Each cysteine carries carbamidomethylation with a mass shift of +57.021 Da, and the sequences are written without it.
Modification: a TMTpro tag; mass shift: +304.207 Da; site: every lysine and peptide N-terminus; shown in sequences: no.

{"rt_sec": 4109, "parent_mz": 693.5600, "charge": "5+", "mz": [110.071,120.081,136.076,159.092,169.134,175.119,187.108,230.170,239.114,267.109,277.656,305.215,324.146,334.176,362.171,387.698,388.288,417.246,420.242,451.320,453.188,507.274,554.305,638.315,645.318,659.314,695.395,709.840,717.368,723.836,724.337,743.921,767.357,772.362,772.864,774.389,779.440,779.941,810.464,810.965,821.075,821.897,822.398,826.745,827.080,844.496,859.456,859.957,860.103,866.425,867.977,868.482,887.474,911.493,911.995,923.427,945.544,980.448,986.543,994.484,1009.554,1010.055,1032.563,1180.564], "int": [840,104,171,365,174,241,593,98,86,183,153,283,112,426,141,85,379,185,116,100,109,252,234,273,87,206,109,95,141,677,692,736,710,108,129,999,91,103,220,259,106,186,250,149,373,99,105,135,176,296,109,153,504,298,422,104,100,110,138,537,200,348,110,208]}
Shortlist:
#1 DSMEVQWHEPVSDGGSKVIGYHLER	99%
Modified residues: only the fixed ones
Molecular formula: C140[13C]14H237N37[15N]4O47S
Calculated monoisotopic mass: 3462.7487 Da
Precursor error: +4.3 ppm
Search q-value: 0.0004
Species: Mus musculus
Measured neutral mass: 3462.764 Da
What each peak is: 110.071 = immonium H; 136.076 = immonium Y; 159.092 = immonium W; 175.119 = y1+; 187.108 = int(VS); 239.114 = int(HE-CO); 267.109 = int(HE); 277.656 = y4++; 305.215 = tag ion; 324.146 = int(WH); 334.176 = int(IGY); 387.698 = y6++; 417.246 = y3+; 420.242 = b1+; 453.188 = int(WHE); 507.274 = b2+; 554.305 = y4+; 638.315 = b3+; 659.314 = b8++; 717.368 = y5+; 723.836 = b9++; 724.337 = b9++ M+1; 767.357 = b4+; 772.362 = b10++; 772.864 = b10++ M+1; 774.389 = y6+; 810.464 = y12++; 810.965 = y12++ M+1; 821.897 = b11++; 822.398 = b11++ M+1; 826.745 = b17+++; 827.080 = b17+++ M+1; 859.456 = y13-NH3++; 859.957 = y13-NH3++ M+1; 866.425 = b5+; 867.977 = y13++; 868.482 = y13++ M+1; 887.474 = y7+; 911.493 = y14++; 911.995 = y14++ M+1; 986.543 = y8+; 994.484 = b6+; 1009.554 = y16++; 1010.055 = y16++ M+1; 1180.564 = b7+

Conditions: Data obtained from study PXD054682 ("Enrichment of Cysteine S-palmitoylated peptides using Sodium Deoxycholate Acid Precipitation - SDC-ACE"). Species in the dataset: Acyrthosiphon pisum and Mus musculus. Conditions of this sample: material: tissue membrane protein fraction (pooled TMT mix of six tissues); tmt channels: kidney, heart, brain, liver, brown adipose tissue, white adipose tissue (2 replicates each), tissue mixture; extract: SDC-ACE enriched de-palmitoylated peptides; method: TMTpro labelling, high pH RP fractionation, Orbitrap Exploris 480, HCD; fraction: high pH fraction 04. enzyme=trypsin. Fragmentation: HCD.